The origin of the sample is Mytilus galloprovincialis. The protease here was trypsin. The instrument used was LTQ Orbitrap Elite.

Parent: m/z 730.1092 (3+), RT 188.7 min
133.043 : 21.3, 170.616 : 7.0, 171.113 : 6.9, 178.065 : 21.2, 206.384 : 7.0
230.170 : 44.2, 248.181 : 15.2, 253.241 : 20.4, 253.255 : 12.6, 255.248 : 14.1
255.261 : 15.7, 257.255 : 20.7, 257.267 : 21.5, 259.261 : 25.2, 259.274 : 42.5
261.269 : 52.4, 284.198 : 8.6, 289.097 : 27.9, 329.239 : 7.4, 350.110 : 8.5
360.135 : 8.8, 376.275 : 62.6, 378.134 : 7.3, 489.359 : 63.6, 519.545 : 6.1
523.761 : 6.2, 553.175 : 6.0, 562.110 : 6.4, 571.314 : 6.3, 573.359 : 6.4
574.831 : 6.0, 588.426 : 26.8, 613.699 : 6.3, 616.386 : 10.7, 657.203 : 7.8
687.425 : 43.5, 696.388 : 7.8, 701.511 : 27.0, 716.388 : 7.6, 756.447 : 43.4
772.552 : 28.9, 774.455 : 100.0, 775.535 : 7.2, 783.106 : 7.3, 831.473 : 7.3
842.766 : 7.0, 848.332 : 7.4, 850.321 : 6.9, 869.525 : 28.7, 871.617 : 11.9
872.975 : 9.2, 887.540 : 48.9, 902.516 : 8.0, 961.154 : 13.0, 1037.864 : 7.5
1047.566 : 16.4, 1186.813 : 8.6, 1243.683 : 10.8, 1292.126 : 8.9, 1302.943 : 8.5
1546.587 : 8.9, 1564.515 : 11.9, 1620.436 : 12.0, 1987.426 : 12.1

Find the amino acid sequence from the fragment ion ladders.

The precursor at m/z 730.1092, charge 3+, has a neutral mass of 2187.306 Da.

y-ion ladder, read starting at the C-terminus, from H2O plus a proton (19.018):
y1 376.275: +357.257 = K(+229.16)
y2 489.359: +113.084 = L/I
y3 588.426: +99.067 = V
y4 701.511: +113.085 = L/I
y5 772.552: +71.041 = A
y6 871.617: +99.065 = V
From the last y ion up to MH+: 1316.70 = a gap, left open

b ladder, starting at 1.007 for a proton, read from the N-terminus:
b1 329.239: +328.232 = V with the terminal +229.16
b 616.386: +287.147 = a mass that would fit M + R
b 687.425: +71.039 = A
b 774.455: +87.030 = S
b 887.540: +113.085 = L/I
b 1047.566: +160.026 = C(+57.02)

Given the precursor mass, the b ion at 1047.566 and the y ion at 871.617 break bonds that are 270.14 apart: a mass that would fit N + R

So far the sequence reads (+229.16)-V[287.147 Da]ASLC(+57.02)[270.14 Da]VALVLK(+229.16), with masses in place of the unread parts. Read L as L or I.

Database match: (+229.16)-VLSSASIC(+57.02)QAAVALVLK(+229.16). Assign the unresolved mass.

287.147 Da is LSS, whose residues add up to 287.148.
270.14 Da is QAA, whose residues add up to 270.133.
Total: 2187.307 Da calculated, 2187.306 Da from the precursor.

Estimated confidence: 99%
Fragment ions: [(133.043, "Imm-C(cam)"), (171.113, "internal-AV"), (230.170, "intact tag"), (284.198, "internal-VAL"), (289.097, "internal-C(+57.02)Q"), (329.239, "b1"), (360.135, "internal-C(+57.02)QA"), (376.275, "y1"), (489.359, "y2"), (588.426, "y3"), (616.386, "b4"), (687.425, "b5"), (701.511, "y4"), (756.447, "b6-H2O"), (772.552, "y5"), (774.455, "b6"), (869.525, "b7-H2O"), (871.617, "y6"), (887.540, "b7"), (1047.566, "b8")]